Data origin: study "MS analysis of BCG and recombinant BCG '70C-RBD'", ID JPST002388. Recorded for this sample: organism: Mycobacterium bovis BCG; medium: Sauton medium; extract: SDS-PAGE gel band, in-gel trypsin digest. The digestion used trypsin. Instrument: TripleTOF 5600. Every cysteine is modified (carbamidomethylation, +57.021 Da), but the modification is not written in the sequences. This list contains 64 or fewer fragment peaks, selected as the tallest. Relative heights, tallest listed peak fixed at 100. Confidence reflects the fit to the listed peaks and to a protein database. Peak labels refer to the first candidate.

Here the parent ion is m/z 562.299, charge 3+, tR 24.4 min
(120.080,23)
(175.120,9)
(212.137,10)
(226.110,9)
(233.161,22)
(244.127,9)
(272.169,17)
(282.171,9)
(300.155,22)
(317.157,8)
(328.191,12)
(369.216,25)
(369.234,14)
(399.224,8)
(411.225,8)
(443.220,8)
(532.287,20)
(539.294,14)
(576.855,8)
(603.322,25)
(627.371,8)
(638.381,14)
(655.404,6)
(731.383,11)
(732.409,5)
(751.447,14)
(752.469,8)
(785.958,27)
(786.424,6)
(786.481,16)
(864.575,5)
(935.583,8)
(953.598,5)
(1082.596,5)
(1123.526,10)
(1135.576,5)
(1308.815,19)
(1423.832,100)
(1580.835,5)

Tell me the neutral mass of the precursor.
(m/z − 1.00728) × 3 = 1683.875 Da.

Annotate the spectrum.
y1 +R 175.120
y2 +P 272.169
y4 +YP 532.287
y5 +A 603.322
y6 +Q 731.383
b3 +LAD 300.155
b4 +V 399.224

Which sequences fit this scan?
{"LADVIDVLDQAYPPR": "99%"}